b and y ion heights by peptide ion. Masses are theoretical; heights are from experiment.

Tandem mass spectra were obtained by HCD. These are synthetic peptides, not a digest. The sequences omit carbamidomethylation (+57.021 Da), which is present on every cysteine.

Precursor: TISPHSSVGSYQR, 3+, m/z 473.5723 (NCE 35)
175.12	24	y1
215.14	20	b2
303.18	8	y2
442.22	5	y8^2
466.24	10	y3
510.75	100	y9^2
553.27	9	y4
559.27	19	y10^2
602.79	14	y11^2
610.29	36	y5
709.36	11	y6
796.39	30	y7
883.43	50	y8
1020.49	11	y9

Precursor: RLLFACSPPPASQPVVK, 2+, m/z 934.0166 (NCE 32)
147.11	22	y1
246.18	51	y2
270.19	2	b2
345.25	3	y3
383.28	7	b3
442.30	100	y4
473.25	8	b8^2
521.78	16	b9^2
530.34	7	b4
570.31	10	b10^2
601.38	7	b5
605.82	13	b11^2
649.34	16	b12^2
657.39	8	y6
713.37	15	b13^2
728.43	1	y7
761.41	12	b6
761.90	11	b14^2
811.43	4	b15^2
825.48	4	y8
848.44	59	b7
860.96	2	b16^2
922.54	5	y9
945.50	8	b8
1019.59	14	y10
1042.55	4	b9
1106.62	2	y11
1210.64	17	b11
1297.67	20	b12
1425.73	71	b13
1484.76	2	y14
1621.85	9	b15
1720.92	5	b16

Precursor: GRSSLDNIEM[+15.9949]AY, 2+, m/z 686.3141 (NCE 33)
182.08	48	y1
214.13	4	b2
253.12	37	y2
301.16	2	b3
308.66	1	b6^2
365.68	7	b7^2
388.19	4	b4
400.15	21	y3
422.22	15	b8^2
486.74	10	b9^2
501.28	13	b5
529.20	2	y4
560.26	6	b10^2
616.30	50	b6
730.35	100	b7
843.43	57	b8
972.47	100	b9
1119.51	18	b10
1190.55	6	b11

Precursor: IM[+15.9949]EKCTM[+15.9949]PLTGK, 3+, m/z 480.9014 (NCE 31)
147.11	28	y1
204.13	22	y2
258.16	12	y5^2
261.13	16	b2
305.18	46	y3
339.65	1	b5^2
382.20	1	y7^2
390.17	9	b3
390.17	9	b6^2
418.27	10	y4
462.22	4	y8^2
463.69	7	b7^2
512.22	2	b8^2
515.32	100	y5
518.26	2	b4
526.27	13	y9^2
568.76	1	b9^2
590.79	20	y10^2
662.35	6	y6
664.31	63	y11^2
678.29	1	b5
763.40	7	y7
779.34	6	b6
923.43	13	y8
926.38	5	b7
1023.43	1	b8
1051.53	2	y9

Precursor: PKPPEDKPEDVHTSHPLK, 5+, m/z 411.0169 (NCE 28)
147.11	46	y1
179.13	56	y3^2
226.15	62	b2
260.20	15	y2
273.82	14	y7^3
306.84	56	y8^3
332.67	9	b6^2
341.70	21	y6^2
357.25	48	y3
410.23	28	y7^2
411.54	22	b11^3
420.55	29	y11^3
457.23	100	b12^3
459.76	18	y8^2
567.28	36	b10^2
576.96	42	y15^3
581.80	10	y10^2
609.31	11	y16^3
630.32	14	y11^2
682.39	13	y6

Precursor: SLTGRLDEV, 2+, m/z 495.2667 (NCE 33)
118.09	7	y1
201.12	17	b2
247.13	1	y2
302.17	1	b3
436.73	1	b8^2
475.24	1	y4
515.29	2	b5
628.38	1	b6
631.34	1	y5
688.36	18	y6
743.40	9	b7
789.41	100	y7
872.45	8	b8
902.49	1	y8

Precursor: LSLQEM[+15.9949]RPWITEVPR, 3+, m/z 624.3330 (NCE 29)
175.12	3	y1
201.12	26	b2
272.17	5	y2
301.17	2	y5^2
371.24	9	y3
437.73	2	b7^2
442.27	3	b4
499.28	2	y8^2
500.28	6	y4
571.31	2	b5
577.33	13	y9^2
579.29	3	b9^2
601.33	26	y5
635.83	2	b10^2
650.85	31	y10^2
686.36	2	b11^2
714.41	8	y6
715.37	78	y11^2
779.40	100	y12^2
835.94	65	y13^2
874.45	2	b7
879.45	82	y14^2
900.49	2	y7
997.55	8	y8

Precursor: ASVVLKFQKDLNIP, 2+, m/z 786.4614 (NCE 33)
116.07	100	y1
159.08	27	b2
229.15	15	y2
258.14	77	b3
357.21	92	b4
470.30	30	b5
558.82	17	b10^2
615.37	22	b11^2
672.39	59	b12^2
728.93	34	b13^2
745.46	24	b7
873.52	35	b8
974.53	7	y8
1001.61	7	b9
1116.64	11	b10
1229.73	10	b11
1343.77	18	b12

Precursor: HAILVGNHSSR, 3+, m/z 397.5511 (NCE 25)
175.12	8	y1
209.10	100	b2
218.14	1	b4^2
243.62	65	y4^2
262.15	15	y2
267.67	2	b5^2
296.18	1	b6^2
300.65	18	y5^2
322.19	37	b3
329.16	32	y6^2
349.18	98	y3
378.69	47	y7^2
421.74	15	b8^2
435.23	64	y8^2
435.27	65	b4
465.25	5	b9^2
486.24	44	y4
491.78	60	y9^2
508.77	2	b10^2
527.29	55	y10^2
534.34	19	b5
591.36	21	b6
600.28	18	y5
657.31	80	y6
705.40	27	b7
756.37	43	y7
869.46	20	y8

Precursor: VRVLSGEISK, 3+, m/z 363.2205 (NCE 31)
147.11	40	y1
234.14	100	y2
256.18	81	b2
347.23	45	y3
355.25	73	b3
468.33	44	b4
476.27	19	y4
533.29	36	y5
612.38	27	b6
620.33	29	y6
741.43	5	b7

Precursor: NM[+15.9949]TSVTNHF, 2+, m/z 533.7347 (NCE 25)
166.09	4	y1
262.09	82	b2
303.15	11	y2
363.13	12	b3
417.19	9	y3
450.17	4	b4
451.20	9	b8^2
476.71	15	y8^2
518.24	45	y4
549.23	1	b5
617.30	24	y5
650.28	1	b6
704.34	51	y6
764.32	1	b7
805.38	100	y7
952.42	2	y8